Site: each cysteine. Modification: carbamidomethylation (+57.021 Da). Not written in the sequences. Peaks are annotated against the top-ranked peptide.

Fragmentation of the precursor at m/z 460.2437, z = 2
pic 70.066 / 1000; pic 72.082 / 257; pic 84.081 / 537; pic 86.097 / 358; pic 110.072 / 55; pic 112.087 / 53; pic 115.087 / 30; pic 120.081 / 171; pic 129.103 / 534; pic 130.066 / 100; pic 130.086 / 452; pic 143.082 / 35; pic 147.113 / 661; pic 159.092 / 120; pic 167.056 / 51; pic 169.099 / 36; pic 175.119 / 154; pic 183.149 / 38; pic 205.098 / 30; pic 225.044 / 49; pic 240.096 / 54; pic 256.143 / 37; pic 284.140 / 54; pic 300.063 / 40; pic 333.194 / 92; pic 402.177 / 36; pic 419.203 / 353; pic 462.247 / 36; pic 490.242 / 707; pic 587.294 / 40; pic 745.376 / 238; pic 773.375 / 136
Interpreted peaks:
mz,ion
147.113,y1
333.194,y2
419.203,b3
490.242,b4
587.294,b5
773.375,b6
129.103,y1-H2O
130.086,y1-NH3
402.177,b3-NH3
462.247,a4
745.376,a6
169.099,int(AP)
256.143,int(PW-CO)
284.140,int(PW)
70.066,imm(P)
84.081,imm(K-NH3)
112.087,imm(R-NH3)
120.081,imm(F)
159.092,imm(W)
Top hit: RFDAPWK (0.98)
Elemental formula: C44H62N12O10 | Precursor error: +1.8 ppm | Intensity explained: 81% | Backbone bonds with an ion: 4 of 6 | Measured neutral mass: 918.473 Da

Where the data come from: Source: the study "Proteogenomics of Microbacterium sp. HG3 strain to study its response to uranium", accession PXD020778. The biological source of the sample is Microbacterium sp. Sample details: strain: HG3. Protein digestion was performed with trypsin. Analysis was carried out on Q Exactive HF.